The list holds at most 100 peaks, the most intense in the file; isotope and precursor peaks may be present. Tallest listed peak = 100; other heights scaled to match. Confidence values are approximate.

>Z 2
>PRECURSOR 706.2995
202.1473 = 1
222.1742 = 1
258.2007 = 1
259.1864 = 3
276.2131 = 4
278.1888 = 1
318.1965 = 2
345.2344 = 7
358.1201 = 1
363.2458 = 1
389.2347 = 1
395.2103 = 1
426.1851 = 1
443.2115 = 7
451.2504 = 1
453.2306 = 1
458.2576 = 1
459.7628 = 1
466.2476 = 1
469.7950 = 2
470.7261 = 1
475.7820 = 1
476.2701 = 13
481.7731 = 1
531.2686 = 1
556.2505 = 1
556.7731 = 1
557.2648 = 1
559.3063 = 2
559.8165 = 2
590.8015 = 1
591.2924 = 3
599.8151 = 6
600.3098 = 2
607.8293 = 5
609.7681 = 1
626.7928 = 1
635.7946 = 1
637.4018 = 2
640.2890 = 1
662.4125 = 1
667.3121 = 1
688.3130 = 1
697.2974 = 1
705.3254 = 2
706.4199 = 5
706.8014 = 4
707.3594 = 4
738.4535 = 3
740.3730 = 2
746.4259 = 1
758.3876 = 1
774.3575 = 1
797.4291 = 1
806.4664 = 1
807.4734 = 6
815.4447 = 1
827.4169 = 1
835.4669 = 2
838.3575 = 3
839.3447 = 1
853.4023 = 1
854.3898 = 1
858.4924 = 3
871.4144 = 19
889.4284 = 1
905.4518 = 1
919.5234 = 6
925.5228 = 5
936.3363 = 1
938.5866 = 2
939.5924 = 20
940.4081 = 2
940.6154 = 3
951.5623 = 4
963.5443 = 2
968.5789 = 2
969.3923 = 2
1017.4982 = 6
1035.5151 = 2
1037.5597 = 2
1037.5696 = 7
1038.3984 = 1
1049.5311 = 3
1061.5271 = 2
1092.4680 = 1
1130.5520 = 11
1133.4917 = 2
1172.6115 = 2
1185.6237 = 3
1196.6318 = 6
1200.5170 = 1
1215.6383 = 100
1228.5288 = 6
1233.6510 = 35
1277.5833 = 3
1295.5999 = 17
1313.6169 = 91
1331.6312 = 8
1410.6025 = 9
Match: LR(+6.02)S(+79.97)PS(+79.97)NDSAHR(+6.02) - 0.90
Modified residues: a heavy SILAC label on R2, phosphorylation on S3, phosphorylation on S5 and a heavy SILAC label on R11
Share of listed intensity explained: 14%
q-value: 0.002
From protein: Zinc finger CCCH domain-containing protein 13 (ZC3H13, Q5T200)
Position in protein: 1206-1216
Protein's organism: Homo sapiens
Measured neutral mass: 1410.584 Da
Explained peaks: 318.1965 is y2 | 389.2347 is y3 | 476.2701 is y4 | 591.2924 is y5 | 969.3923 is y8 | 276.2131 is b2 | 443.2115 is b3 | 936.3363 is b7 | 458.2576 is y4-H2O | 688.3130 is y6-NH3 | 774.3575 is y7-H3PO4 | 871.4144 is y8-H3PO4 | 1038.3984 is y9-H3PO4 | 1200.5170 is y10-H3PO4 | 258.2007 is b2-H2O | 259.1864 is b2-NH3 | 345.2344 is b3-H3PO4 | 426.1851 is b3-NH3 | 838.3575 is b7-H3PO4 | 1133.4917 is b10-H3PO4 | 697.2974 is precursor-H2O++

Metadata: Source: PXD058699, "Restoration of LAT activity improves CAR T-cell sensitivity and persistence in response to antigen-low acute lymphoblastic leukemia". Sample from Homo sapiens. Digestion enzyme: trypsin. Data were collected on Q Exactive HF-X. Multiply charged fragments may be listed at their singly charged m/z, since the data were charge-deconvoluted.